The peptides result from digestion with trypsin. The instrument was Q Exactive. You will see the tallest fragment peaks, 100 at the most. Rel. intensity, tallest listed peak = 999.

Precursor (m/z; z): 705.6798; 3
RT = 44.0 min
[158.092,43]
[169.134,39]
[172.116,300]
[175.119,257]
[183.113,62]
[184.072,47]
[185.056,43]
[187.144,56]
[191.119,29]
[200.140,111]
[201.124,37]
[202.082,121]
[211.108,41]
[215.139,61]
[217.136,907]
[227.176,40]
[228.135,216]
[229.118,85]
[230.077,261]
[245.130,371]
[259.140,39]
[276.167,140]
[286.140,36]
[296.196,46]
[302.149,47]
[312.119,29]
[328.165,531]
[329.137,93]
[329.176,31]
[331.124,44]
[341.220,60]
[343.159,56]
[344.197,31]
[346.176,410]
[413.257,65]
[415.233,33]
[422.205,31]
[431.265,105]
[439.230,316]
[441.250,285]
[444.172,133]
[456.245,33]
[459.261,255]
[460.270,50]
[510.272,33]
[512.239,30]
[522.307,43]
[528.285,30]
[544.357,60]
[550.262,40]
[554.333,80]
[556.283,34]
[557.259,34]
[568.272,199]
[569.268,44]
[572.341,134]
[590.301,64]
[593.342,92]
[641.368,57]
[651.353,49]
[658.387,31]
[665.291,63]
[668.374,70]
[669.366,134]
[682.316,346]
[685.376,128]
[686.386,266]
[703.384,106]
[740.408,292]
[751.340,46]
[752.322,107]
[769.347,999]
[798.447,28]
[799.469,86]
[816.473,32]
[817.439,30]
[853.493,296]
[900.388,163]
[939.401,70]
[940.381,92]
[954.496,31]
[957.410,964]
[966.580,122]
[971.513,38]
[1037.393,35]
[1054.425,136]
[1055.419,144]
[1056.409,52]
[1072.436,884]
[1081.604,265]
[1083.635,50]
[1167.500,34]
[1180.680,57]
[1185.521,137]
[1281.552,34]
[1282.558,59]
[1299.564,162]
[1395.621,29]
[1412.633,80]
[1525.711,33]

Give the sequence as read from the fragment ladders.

Precursor neutral mass is 2114.018 Da (m/z 705.6798, charge state 3+).

The y series is read from the C-terminus and starts from water plus a proton (19.018):
y1 175.119: +156.101 = R
y2 276.167: +101.048 = T
y3 439.230: +163.063 = Y
y4 568.272: +129.042 = E
y5 682.316: +114.044 = N
y6 769.347: +87.031 = S
y7 900.388: +131.041 = M
y8 957.410: +57.022 = G
y9 1072.436: +115.026 = D
y10 1185.521: +113.085 = L/I
y11 1299.564: +114.043 = N
What remains between the final y ion and the whole peptide (MH+)? 815.46 = a gap (residues unknown)

In the b series, reading runs from the N-terminus and begins at a proton (1.007):
b2 245.130: +244.123 = a gap that fits F + P, or L/I + M (order open)
b ion 590.301: +345.171 = a gap (residues unknown)
b ion 703.384: +113.083 = L/I
b ion 816.473: +113.089 = L/I

These steps get as far as [244.123][345.171]LLNLDGMSNEYTR, leaving the gaps open. Each L may be isoleucine.

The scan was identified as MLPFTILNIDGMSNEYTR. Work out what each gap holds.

244.123: ML, 244.125 by calculation
345.171: PFT, 345.169 by calculation
Peptide mass: 2114.018 Da (calculated).

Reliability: 99%
Fragment assignments:
* 158.092 = y1-17
* 175.119 = y1
* 184.072 = internal SN-18
* 187.144 = internal TI-28
* 200.140 = internal LN-28
* 201.124 = internal ID-28
* 202.082 = internal SN
* 215.139 = internal TI
* 217.136 = a2
* 227.176 = internal IL
* 228.135 = internal LN
* 229.118 = internal ID
* 245.130 = b2
* 259.140 = y2-17
* 276.167 = y2
* 286.140 = internal IDG
* 328.165 = internal PFT-18
* 331.124 = internal SNE
* 341.220 = internal ILN
* 343.159 = internal NID
* 346.176 = internal PFT
* 422.205 = y3-17
* 439.230 = y3
* 456.245 = internal LNID
* 459.261 = internal LPFT
* 550.262 = y4-18
* 568.272 = y4
* 572.341 = internal PFTIL
* 590.301 = b5
* 665.291 = y5-17
* 682.316 = y5
* 685.376 = b6-18
* 686.386 = internal PFTILN
* 703.384 = b6
* 751.340 = y6-18
* 752.322 = y6-17
* 769.347 = y6
* 816.473 = b7
* 900.388 = y7
* 939.401 = y8-18
* 940.381 = y8-17
* 957.410 = y8
* 1054.425 = y9-18
* 1055.419 = y9-17
* 1072.436 = y9
* 1167.500 = y10-18
* 1185.521 = y10
* 1281.552 = y11-18
* 1299.564 = y11
* 1395.621 = y12-17